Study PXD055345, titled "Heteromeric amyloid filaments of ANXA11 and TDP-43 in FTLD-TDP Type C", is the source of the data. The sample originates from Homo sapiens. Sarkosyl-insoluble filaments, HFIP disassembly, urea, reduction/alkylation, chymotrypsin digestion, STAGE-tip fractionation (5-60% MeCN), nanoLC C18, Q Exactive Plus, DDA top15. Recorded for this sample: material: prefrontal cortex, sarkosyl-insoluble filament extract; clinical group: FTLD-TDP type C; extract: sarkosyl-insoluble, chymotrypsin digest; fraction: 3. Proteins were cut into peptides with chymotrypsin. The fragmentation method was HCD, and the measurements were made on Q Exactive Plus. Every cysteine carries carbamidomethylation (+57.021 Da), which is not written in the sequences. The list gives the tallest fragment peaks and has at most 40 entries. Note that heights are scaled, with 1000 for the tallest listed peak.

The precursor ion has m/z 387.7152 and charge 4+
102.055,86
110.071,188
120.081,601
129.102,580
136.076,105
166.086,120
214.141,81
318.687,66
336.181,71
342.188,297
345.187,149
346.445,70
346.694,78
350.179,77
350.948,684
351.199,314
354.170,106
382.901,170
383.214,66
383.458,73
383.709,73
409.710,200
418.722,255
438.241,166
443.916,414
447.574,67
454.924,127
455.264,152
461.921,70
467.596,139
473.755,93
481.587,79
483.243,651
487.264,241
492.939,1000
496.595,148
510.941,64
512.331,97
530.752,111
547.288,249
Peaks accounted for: 166.086 is y1 +F | 418.722 is y7(2+) | 483.243 is y8(2+) +E | 547.288 is y9(2+) +K | 454.924 is y11(3+) +RI | 492.939 is y12(3+) +N | 342.188 is b3 +ANR | 438.241 is b4-NH3 | 383.709 is b7-NH3(2+) | 383.214 is parent-H2O(4+) | 383.458 is parent-NH3(4+) | 512.331 is internal-NRIK | 102.055 is immonium E | 120.081 is immonium F
Rank 1: ANRIKEAARRSEF
Est. probability: 0.99
Lower-ranked matches: none close
Molecular formula: C65H110N24O20; Calculated monoisotopic mass: 1546.8328 Da; Error: -0.7 ppm; Matched intensity: 46%; Bond coverage: 7 of 12; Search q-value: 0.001; Observed mass: 1546.832 Da